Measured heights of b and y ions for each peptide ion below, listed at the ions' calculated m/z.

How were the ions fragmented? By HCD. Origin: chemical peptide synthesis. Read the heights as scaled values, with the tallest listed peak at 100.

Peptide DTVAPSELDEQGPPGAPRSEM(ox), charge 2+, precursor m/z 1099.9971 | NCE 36
166.053 [25] [y1]
217.082 [100] [b2]
316.150 [39] [b3]
387.187 [14] [b4]
538.229 [3] [y4]
635.282 [41] [y5]
636.288 [5] [y12++]
706.319 [6] [y6]
763.340 [9] [y7]
860.393 [17] [y8]
906.907 [3] [y17++]
957.446 [31] [y9]
1014.467 [29] [y10]

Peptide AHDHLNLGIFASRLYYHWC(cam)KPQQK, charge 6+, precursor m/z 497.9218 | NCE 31
147.113 [12] [y1]
209.103 [20] [b2]
231.098 [12] [b4++]
250.645 [3] [y4++]
275.171 [4] [y2]
287.640 [9] [b5++]
324.130 [17] [b3]
344.662 [53] [b6++]
371.187 [6] [y8+++]
394.708 [12] [y6++]
401.204 [8] [b7++]
429.714 [22] [b8++]
461.189 [60] [b4]
478.253 [4] [b13+++]
486.257 [48] [b9++]
487.747 [28] [y7++]
500.283 [28] [y4]
515.948 [3] [b14+++]
556.277 [12] [y8++]
574.273 [8] [b5]
598.635 [9] [y13+++]
622.314 [36] [y14+++]
628.378 [7] [y5]
637.809 [5] [y9++]
671.337 [100] [y15+++]
688.316 [16] [b6]
709.031 [14] [y16+++]
728.039 [50] [y17+++]
765.733 [7] [y18+++]
773.418 [7] [b14++]
788.408 [16] [y6]
854.950 [8] [b15++]
858.422 [8] [b8]
936.481 [3] [b16++]
974.488 [9] [y7]
1006.502 [3] [y15++]

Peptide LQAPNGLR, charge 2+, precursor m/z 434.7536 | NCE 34
175.119 [38] [y1]
242.150 [56] [b2]
278.664 [15] [y5++]
288.203 [5] [y2]
313.187 [13] [b3]
314.182 [3] [y6++]
459.267 [5] [y4]
556.320 [77] [y5]
627.357 [100] [y6]
755.416 [12] [y7]

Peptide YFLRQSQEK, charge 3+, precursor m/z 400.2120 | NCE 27
147.113 [10] [y1]
276.155 [4] [y2]
290.666 [1] [b4++]
310.156 [1] [y5++]
311.139 [3] [b2]
388.206 [6] [y6++]
404.214 [1] [y3]
444.749 [72] [y7++]
491.246 [2] [y4]
518.283 [100] [y8++]
580.324 [1] [b4]
619.305 [1] [y5]
775.406 [1] [y6]
795.415 [1] [b6]
888.490 [1] [y7]
923.473 [1] [b7]

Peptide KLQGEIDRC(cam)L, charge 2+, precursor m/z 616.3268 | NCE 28
132.102 [2] [y1]
242.186 [27] [b2]
292.133 [7] [y2]
335.200 [2] [b6++]
370.245 [23] [b3]
427.266 [2] [b4]
448.234 [27] [y3]
470.764 [9] [b8++]
495.737 [11] [y8++]
550.779 [10] [b9++]
552.279 [7] [y9++]
556.309 [8] [b5]
563.261 [19] [y4]
669.393 [4] [b6]
676.345 [22] [y5]
784.420 [15] [b7]
805.387 [10] [y6]
862.409 [74] [y7]
940.521 [2] [b8]
990.467 [100] [y8]
1103.551 [61] [y9]

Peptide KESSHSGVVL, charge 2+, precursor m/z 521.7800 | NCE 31
132.102 [12] [y1]
231.170 [30] [y2]
258.145 [2] [b2]
285.138 [2] [b5++]
328.654 [6] [b6++]
345.177 [1] [b3]
357.164 [47] [b7++]
406.698 [100] [b8++]
432.209 [1] [b4]
456.233 [37] [b9++]
569.268 [11] [b5]
611.351 [2] [y6]
656.300 [8] [b6]
698.383 [1] [y7]
713.321 [16] [b7]
785.415 [9] [y8]
812.390 [66] [b8]
911.458 [15] [b9]
914.458 [6] [y9]

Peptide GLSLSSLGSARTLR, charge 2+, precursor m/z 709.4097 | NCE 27
171.113 [19] [b2]
175.119 [100] [y1]
258.145 [41] [b3]
480.783 [17] [y9++]
580.841 [18] [y11++]
622.354 [13] [b13++]
624.357 [35] [y12++]
658.377 [16] [b7]
760.442 [28] [y7]
960.559 [16] [y9]
1029.569 [17] [b11]
1047.591 [25] [y10]
1243.700 [81] [b13]

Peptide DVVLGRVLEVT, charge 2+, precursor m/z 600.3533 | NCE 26
120.066 [26] [y1]
215.103 [52] [b2]
219.134 [33] [y2]
314.171 [52] [b3]
348.177 [10] [y3]
426.769 [4] [b8++]
427.255 [11] [b4]
443.771 [2] [y8++]
461.261 [2] [y4]
491.290 [33] [b9++]
493.306 [11] [y9++]
540.824 [7] [b10++]
640.378 [3] [b6]
716.430 [2] [y6]
739.446 [11] [b7]
773.452 [53] [y7]
852.530 [37] [b8]
886.536 [55] [y8]
981.573 [100] [b9]
985.604 [31] [y9]
1080.641 [23] [b10]

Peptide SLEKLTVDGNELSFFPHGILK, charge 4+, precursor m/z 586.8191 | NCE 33
147.113 [24] [y1]
187.144 [6] [y3++]
201.123 [39] [b2]
260.197 [12] [y2]
284.184 [8] [y5++]
332.711 [14] [y6++]
406.245 [20] [y7++]
430.302 [17] [y4]
458.261 [5] [b4]
479.779 [7] [y8++]
523.295 [21] [y9++]
567.361 [17] [y5]
571.345 [14] [b5]
579.837 [8] [y10++]
593.801 [4] [b11++]
664.414 [100] [y6]
672.393 [22] [b6]
715.384 [3] [y19+++]
771.461 [6] [b7]
787.404 [6] [y14++]
811.482 [36] [y7]
886.488 [6] [b8]
887.462 [3] [y16++]
943.509 [5] [b9]
958.551 [19] [y8]
986.494 [5] [b18++]
1045.583 [41] [y9]
1057.552 [7] [b10]
1158.667 [7] [y10]
1186.595 [3] [b11]